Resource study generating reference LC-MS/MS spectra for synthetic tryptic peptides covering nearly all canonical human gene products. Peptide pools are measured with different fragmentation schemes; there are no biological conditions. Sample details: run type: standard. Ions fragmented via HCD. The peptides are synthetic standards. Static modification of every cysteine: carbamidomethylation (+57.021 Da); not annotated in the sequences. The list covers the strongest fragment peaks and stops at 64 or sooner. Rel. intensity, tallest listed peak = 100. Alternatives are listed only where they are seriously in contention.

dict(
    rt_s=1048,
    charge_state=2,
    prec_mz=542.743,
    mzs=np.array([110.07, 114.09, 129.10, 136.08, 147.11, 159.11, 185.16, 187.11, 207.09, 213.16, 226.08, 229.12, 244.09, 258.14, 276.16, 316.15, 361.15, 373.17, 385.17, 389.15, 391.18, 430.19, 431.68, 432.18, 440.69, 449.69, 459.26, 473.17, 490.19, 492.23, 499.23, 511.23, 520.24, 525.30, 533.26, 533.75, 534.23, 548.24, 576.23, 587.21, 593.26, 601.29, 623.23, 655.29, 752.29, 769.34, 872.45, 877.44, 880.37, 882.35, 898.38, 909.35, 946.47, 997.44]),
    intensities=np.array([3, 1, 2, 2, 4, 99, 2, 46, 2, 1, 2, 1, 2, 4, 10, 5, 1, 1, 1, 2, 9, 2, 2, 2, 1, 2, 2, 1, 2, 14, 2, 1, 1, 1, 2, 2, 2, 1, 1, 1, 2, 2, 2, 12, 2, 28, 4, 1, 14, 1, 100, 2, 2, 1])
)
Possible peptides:
- SVENYTDEK (confidence 99%)
Monoisotopic mass: 1083.4720 Da
Intensity explained: 88%
Neutral mass: 1083.471 Da
Annotation: y1-H2O at 129.10; Imm-Y at 136.08; y1 at 147.11; a2 at 159.11; b2 at 187.11; internal-EN-H2O at 226.08; internal-VE at 229.12; internal-EN at 244.09; y2-H2O at 258.14; y2 at 276.16; b3 at 316.15; y3-H2O at 373.17; y6^2 at 385.17; y3 at 391.18; b4 at 430.19; y7-H2O^2 at 440.69; y7^2 at 449.69; y4 at 492.23; y8^2 at 499.23; p-NH3^2 at 534.23; b5-NH3 at 576.23; b5 at 593.26; y5 at 655.29; y6 at 769.34; y7-H2O at 880.37; y7 at 898.38; y8 at 997.44